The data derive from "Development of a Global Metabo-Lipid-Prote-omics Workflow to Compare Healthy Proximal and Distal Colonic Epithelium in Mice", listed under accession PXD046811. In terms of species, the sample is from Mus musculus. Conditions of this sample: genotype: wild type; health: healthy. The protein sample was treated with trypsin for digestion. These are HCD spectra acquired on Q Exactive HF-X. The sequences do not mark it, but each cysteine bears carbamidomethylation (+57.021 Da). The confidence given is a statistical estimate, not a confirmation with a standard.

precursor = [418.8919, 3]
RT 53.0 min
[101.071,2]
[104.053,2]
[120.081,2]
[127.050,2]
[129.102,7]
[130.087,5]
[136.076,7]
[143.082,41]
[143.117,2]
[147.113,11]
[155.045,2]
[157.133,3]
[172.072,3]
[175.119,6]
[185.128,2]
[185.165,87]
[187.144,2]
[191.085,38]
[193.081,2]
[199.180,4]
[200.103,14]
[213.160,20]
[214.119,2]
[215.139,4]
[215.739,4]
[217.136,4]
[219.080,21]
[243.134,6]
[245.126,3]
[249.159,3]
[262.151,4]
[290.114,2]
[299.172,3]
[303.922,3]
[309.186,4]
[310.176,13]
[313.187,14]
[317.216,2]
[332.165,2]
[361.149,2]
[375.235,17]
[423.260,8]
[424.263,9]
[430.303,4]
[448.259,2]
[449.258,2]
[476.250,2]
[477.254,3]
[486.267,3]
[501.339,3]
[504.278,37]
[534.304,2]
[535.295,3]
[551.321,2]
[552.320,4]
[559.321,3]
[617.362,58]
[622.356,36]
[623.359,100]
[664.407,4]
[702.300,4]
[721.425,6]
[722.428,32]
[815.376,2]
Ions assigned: y1 +R 175.119, y5 702.300, y6 +L 815.376, a2 199.180
Interpretation: ILAAALTECHR
ID confidence: 60%
Alternative assignments: nothing close
Looks chimeric with: LVAQLYK, charge 2, m/z 417.76; its peaks: y1 147.113, b2 213.160, y2 310.176, y3 423.260, y4 551.321, y5 622.356, y6 721.425